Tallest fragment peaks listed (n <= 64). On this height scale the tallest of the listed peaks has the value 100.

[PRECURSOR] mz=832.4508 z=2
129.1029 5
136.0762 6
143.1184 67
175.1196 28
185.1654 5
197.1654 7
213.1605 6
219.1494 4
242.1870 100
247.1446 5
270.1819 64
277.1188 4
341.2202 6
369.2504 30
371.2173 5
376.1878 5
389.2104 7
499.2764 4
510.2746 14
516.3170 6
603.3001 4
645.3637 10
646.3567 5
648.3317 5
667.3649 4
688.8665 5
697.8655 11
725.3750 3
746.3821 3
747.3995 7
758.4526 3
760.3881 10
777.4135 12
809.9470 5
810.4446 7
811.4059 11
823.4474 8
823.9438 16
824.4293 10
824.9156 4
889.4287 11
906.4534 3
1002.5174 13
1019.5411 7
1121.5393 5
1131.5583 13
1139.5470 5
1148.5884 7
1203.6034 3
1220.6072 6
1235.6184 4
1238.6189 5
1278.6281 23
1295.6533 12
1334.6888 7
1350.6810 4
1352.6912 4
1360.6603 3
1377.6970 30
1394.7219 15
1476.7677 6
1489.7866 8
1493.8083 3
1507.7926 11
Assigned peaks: 175.12 (y1 +R), 777.41 (y6), 389.21 (y6++), 906.45 (y7 +E), 1019.54 (y8 +L), 510.27 (y8++), 1295.65 (y10 +FE), 648.33 (y10++), 1394.72 (y11 +V), 697.87 (y11++), 747.40 (y12++ +V), 270.18 (b2 +[Carbamidomethyl]-LV), 369.25 (b3 +V), 516.32 (b4 +F), 645.36 (b5 +E), 758.45 (b6 +L), 1489.79 (b12), 371.22 (y3-NH3), 499.28 (y4-NH3), 760.39 (y6-NH3), 889.43 (y7-NH3), 1002.52 (y8-NH3), 1278.63 (y10-NH3), 1377.70 (y11-NH3), 1476.77 (y12-NH3), 143.12 (a1), 242.19 (a2), 823.45 (precursor-H2O++), 823.94 (precursor-NH3++), 219.15 (VF-CO internal), 247.14 (VF internal), 277.12 (FE internal), 376.19 (VFE internal)
ID: [Carbamidomethyl]-LVVFELENFQGRR
Posterior probability: 0.85
Elemental formula: C75H118N22O21
Mass error: +1.7 ppm
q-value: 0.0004
Protein: Beta-crystallin B1 (CRYBB1, P53674)
Organism: Homo sapiens

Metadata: Sample: Homo sapiens. Sample details: material: lens fiber cells; extract: urea-insoluble fraction. Enzyme: trypsin. Acquisition details: instrument Q Exactive, fragmentation HCD.